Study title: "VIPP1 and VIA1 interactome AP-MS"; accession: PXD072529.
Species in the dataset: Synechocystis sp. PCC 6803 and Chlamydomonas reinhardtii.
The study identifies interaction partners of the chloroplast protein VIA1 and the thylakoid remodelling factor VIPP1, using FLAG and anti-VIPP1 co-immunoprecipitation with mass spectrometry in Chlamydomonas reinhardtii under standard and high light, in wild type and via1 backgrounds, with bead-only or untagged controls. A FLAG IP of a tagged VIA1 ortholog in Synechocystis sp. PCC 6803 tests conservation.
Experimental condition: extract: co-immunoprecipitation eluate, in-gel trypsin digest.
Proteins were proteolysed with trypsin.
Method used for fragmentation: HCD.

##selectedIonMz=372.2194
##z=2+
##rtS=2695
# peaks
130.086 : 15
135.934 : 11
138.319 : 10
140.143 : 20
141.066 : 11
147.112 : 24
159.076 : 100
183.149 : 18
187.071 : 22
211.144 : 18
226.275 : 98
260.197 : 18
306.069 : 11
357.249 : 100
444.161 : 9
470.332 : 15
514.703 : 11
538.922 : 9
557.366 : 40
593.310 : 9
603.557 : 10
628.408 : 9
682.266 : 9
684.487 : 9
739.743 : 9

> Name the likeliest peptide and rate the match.
DASLPLK
Chance of being right: 99%
Other contenders: none in contention

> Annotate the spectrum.
147.112 [y1 +K]; 260.197 [y2 +L]; 357.249 [y3 +P]; 470.332 [y4 +L]; 557.366 [y5 +S]; 628.408 [y6 +A]; 187.071 [b2 +DA]; 130.086 [y1-NH3]; 159.076 [a2]; 183.149 [internal-LP-CO]; 211.144 [internal-LP]

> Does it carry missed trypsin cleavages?
No missed cleavages.

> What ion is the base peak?
That's y3 at m/z 357.249, in other words the last 3 residues (PLK), charge 1+.